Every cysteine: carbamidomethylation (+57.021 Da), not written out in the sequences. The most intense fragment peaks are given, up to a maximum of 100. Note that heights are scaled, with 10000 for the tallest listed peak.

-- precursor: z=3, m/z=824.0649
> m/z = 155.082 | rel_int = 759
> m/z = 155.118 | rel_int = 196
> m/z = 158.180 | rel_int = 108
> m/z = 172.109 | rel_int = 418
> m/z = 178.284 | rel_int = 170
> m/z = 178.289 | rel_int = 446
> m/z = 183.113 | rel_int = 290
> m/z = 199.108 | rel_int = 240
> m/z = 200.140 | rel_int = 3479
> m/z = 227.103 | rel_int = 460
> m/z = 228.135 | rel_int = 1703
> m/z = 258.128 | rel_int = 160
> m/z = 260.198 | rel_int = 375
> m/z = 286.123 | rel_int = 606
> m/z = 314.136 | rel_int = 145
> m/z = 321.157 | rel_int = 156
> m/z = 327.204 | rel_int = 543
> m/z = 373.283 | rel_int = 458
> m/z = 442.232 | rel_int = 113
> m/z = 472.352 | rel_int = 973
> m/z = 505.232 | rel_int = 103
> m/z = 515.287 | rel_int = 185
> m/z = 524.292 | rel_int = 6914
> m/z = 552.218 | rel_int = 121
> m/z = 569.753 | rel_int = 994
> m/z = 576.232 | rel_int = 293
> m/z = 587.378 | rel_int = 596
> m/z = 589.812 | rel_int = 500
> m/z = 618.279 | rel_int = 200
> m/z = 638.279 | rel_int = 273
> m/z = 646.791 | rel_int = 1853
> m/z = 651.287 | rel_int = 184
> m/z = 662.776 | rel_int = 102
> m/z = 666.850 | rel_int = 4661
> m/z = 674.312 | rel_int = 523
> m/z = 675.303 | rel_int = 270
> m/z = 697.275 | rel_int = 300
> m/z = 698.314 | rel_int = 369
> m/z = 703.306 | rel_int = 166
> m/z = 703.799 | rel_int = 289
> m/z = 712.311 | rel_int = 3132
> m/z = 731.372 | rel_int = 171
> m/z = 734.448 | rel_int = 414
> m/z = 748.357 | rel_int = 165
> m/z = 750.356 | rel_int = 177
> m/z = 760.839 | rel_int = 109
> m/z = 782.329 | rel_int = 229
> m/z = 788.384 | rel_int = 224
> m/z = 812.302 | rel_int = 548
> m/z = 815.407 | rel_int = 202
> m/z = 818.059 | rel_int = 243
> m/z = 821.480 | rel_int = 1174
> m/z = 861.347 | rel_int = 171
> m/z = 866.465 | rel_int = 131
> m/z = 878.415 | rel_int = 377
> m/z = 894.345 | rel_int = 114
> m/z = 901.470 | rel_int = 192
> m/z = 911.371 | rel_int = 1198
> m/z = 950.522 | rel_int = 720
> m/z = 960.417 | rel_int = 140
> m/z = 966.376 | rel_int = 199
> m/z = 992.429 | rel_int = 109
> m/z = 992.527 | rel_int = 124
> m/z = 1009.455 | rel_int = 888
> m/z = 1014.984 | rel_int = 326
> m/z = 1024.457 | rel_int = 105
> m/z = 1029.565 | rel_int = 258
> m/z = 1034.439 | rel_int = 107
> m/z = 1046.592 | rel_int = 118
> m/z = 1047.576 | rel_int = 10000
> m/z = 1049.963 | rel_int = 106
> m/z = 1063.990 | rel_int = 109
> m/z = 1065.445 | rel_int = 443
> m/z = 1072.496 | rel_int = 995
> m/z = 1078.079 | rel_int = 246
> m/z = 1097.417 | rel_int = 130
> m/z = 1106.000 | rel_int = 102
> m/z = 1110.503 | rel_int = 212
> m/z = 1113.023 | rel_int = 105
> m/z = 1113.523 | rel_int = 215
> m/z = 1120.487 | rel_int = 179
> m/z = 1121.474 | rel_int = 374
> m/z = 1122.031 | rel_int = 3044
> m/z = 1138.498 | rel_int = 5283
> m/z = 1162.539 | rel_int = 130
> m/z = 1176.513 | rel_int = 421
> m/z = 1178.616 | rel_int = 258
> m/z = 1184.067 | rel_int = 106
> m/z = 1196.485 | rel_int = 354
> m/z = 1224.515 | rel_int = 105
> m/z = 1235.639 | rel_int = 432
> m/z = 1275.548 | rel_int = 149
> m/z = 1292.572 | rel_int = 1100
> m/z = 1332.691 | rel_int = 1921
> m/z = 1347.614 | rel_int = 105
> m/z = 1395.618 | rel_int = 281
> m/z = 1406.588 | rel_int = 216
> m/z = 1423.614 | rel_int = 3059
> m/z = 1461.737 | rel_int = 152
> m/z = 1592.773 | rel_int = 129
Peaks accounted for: 155.082 is internal-PG, 199.108 is internal-EP-CO, 200.140 is a2, 227.103 is internal-EP, 228.135 is b2, 260.198 is y2, 286.123 is internal-PGM, 314.136 is internal-PES, 327.204 is b3, 373.283 is y3, 442.232 is b4, 472.352 is y4, 505.232 is b9^2, 515.287 is y9-H2O^2, 524.292 is y9^2, 569.753 is b10^2, 576.232 is internal-PESFN(+0.98), 587.378 is y5, 589.812 is y10^2, 618.279 is b11^2, 638.279 is b12-NH3^2, 646.791 is b12^2, 666.850 is y12^2, 675.303 is internal-PESFN(+0.98)V, 703.306 is b13-H2O^2, 703.799 is b13-NH3^2, 712.311 is b13^2, 731.372 is y13^2, 734.448 is y6, 748.357 is y20^3, 750.356 is b7, 760.839 is b14^2, 788.384 is y14-NH3^2, 818.059 is precursor-H2O^3, 821.480 is y7, 878.415 is b8, 950.522 is y8, 992.429 is b9-NH3, 1009.455 is b9, 1014.984 is y18^2, 1029.565 is y9-H2O, 1047.576 is y9, 1063.990 is y19-NH3^2, 1072.496 is y19^2, 1106.000 is b20^2, 1110.503 is a10, 1113.023 is y20-H2O^2, 1113.523 is y20-NH3^2, 1120.487 is b10-H2O, 1121.474 is b10-NH3, 1122.031 is y20^2, 1138.498 is b10, 1162.539 is b21^2, 1178.616 is y10, 1235.639 is y11, 1275.548 is b12-NH3, 1292.572 is b12, 1332.691 is y12, 1395.618 is a13, 1406.588 is b13-NH3, 1423.614 is b13, 1461.737 is y13, 1592.773 is y14
Call: NIVDGNHQMEPGMPESFN(+0.98)VLLK 0.99
PTMs: deamidation on N18; Elemental formula: C107H168N28O35S2; Precursor error: +2.4 ppm; Matched intensity: 88%; Protein: DNA-directed RNA polymerase subunit beta (rpoB, P0A8V4); Species: Escherichia coli; Neutral mass: 2469.173 Da; Order not shown by the fragments: N1-I2, G5-H7

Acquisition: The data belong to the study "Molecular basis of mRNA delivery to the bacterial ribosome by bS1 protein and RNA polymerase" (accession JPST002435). Biological source: Escherichia coli. Experimental condition: fraction: peptide SEC fraction 8. Enzyme used for proteolysis: trypsin. Fragmentation was carried out by HCD, with Orbitrap Fusion Lumos as the instrument.